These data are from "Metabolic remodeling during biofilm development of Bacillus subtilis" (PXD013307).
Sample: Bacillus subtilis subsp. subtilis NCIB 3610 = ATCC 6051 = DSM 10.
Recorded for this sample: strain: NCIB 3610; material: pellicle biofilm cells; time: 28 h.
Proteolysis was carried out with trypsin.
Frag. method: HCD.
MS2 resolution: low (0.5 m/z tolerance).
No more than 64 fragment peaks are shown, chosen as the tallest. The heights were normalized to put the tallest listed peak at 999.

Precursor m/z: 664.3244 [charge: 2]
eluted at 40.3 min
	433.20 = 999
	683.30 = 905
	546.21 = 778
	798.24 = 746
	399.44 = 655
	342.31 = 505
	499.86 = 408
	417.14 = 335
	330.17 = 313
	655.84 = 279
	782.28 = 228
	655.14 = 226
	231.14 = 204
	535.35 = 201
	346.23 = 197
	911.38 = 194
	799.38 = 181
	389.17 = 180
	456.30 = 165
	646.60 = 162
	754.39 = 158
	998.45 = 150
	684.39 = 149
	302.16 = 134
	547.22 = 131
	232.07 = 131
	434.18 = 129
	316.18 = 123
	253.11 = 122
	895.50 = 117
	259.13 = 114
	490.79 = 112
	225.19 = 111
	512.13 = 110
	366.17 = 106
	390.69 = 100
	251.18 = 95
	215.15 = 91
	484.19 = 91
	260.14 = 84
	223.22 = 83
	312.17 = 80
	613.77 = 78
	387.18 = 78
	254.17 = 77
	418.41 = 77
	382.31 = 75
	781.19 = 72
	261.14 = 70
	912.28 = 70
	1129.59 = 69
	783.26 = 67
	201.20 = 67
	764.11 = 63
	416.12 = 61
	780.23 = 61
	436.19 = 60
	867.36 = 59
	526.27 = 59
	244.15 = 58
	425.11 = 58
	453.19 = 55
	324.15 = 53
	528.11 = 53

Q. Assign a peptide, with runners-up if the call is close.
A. {"[Gln->pyro-Glu]-QFASLDHLSNGR": 0.99}

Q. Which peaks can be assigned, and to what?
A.
433.20 y4
683.30 y6
546.21 y5
798.24 y7
399.44 y7 2+
342.31 y6 2+
499.86 y9 2+
417.14 b4
330.17 b3
782.28 b7
655.14 precursor-H2O 2+
231.14 a2
535.35 y10 2+
346.23 y3
911.38 y8
799.38 y7 iso1
389.17 a4
456.30 y8 2+
998.45 y9
684.39 y6 iso1
302.16 a3
547.22 y5 iso1
232.07 y2
434.18 y4 iso1
895.50 b8
259.13 b2
512.13 b5-H2O
215.15 y2-NH3
312.17 b3-H2O
912.28 y8 iso1
783.26 b7 iso1
416.12 y4-NH3
780.23 y7-H2O
867.36 a8
526.27 y10-H2O 2+